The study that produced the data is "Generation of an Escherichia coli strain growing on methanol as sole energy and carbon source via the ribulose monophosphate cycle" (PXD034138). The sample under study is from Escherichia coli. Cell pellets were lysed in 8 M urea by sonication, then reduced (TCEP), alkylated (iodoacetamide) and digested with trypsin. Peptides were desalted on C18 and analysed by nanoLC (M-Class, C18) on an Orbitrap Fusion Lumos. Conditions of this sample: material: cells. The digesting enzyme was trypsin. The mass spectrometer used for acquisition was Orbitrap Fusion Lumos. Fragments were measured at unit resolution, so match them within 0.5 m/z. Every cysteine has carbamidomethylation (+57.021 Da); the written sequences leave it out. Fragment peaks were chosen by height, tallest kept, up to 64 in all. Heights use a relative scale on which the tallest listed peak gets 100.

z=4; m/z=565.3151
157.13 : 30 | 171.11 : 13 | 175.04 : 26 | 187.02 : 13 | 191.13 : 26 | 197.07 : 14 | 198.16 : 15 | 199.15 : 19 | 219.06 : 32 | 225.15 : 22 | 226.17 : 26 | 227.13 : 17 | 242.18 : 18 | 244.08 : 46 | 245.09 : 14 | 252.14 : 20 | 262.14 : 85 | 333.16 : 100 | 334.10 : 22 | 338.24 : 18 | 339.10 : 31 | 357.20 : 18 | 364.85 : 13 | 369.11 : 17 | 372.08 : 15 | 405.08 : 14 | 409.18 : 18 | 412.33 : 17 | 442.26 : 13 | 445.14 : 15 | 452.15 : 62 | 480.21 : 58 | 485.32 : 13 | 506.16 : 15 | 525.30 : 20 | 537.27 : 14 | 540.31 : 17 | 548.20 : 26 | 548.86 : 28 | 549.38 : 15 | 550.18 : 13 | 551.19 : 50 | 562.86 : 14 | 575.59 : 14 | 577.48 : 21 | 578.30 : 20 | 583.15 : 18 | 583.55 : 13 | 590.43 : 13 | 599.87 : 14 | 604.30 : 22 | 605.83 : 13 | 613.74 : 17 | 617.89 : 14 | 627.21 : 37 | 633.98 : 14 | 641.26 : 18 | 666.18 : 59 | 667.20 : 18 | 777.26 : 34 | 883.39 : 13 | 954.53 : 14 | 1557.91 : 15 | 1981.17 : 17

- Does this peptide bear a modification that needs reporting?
  No modifications to list.

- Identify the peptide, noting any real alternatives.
  1. LGIKLDKDQLIAGVQDAFADK	very high

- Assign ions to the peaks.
  * 333.16 = y3+
* 262.14 = y2+
* 666.18 = y6+
* 480.21 = y4+
* 551.19 = y5+
* 244.08 = y2-H2O+
* 777.26 = y7-NH3+
* 525.30 = b5+
* 667.20 = y6+ isotope
* 540.31 = y15+++
* 412.33 = b4+
* 506.16 = b9++
* 562.86 = b10++
* 954.53 = b18-H2O++
* 883.39 = b8+
* 442.26 = b8++
* 171.11 = b2+

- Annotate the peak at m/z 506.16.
  The signal at m/z 506.16 corresponds to b9++, namely the first 9 residues (LGIKLDKDQ), charge 2+.

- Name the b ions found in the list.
  b2, b4, b5, b8, b9 and b10.